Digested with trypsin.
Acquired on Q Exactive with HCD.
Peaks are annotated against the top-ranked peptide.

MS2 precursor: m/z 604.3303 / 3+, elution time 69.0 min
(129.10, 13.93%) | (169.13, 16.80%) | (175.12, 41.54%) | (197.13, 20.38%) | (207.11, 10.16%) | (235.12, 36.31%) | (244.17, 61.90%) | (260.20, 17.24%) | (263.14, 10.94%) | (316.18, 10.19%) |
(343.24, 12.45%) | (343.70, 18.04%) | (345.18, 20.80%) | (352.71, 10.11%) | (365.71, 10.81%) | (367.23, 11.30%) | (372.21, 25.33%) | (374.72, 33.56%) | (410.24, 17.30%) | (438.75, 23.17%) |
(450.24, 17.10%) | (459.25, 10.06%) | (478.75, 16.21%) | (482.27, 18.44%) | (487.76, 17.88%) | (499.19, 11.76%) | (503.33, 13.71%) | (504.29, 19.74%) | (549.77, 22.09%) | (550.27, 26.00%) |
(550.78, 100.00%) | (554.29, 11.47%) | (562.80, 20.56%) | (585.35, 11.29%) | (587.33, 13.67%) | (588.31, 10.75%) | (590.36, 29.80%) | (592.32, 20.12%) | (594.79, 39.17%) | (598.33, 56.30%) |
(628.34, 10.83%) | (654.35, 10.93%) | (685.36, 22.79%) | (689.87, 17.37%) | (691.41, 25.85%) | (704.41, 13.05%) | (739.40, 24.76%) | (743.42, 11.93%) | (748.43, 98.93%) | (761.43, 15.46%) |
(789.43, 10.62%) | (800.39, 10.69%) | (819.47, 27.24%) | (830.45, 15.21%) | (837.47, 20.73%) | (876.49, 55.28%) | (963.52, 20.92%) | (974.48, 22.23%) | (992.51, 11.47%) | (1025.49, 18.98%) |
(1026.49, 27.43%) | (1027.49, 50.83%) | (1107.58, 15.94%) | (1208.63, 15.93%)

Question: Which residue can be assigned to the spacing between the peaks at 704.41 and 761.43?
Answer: Gap of 57.02 observed, consistent with residue mass 57.02 for glycine (G).

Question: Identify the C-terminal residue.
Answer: Residue: arginine (R).

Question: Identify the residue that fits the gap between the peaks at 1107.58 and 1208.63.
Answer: The step is 101.05; threonine (T) has residue mass 101.05 and matches it.

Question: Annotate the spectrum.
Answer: y1 = 175.12, y4 = 503.33, y5 = 590.36, y6 = 691.41, y7 = 748.43, y7++ = 374.72, y8 = 819.47, y8++ = 410.24, y9 = 876.49, y9++ = 438.75, y10 = 963.52, y10++ = 482.27, y12 = 1107.58, y12++ = 554.29, y13 = 1208.63, y14++ = 654.35, y15++ = 689.87, y16++ = 739.40, y18++ = 837.47, b2 = 235.12, b5 = 504.29, b7 = 704.41, b7++ = 352.71, b8 = 761.43, b11 = 992.51, y7-H2O++ = 365.71, b3-H2O = 316.18, b6-H2O = 585.35, b7-H2O++ = 343.70, b8-H2O = 743.42, b8-H2O++ = 372.21, b9-H2O = 830.45, b10-H2O++ = 459.25, b11-H2O++ = 487.76, p-H2O+++ = 598.33, internal PV-CO = 169.13, internal PV = 197.13, internal VTGS = 345.18, internal PVVA = 367.23

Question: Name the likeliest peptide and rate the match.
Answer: {"HPVVAVTGSSGAGTSTVKR": "99%"}

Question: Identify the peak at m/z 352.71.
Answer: m/z 352.71 is labelled b7++, which refers to the first 7 residues (HPVVAVT), charge 2+.

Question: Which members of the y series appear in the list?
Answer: y1, y4, y5, y6, y7, y8, y9, y10, y12, y13, y14, y15, y16 and y18.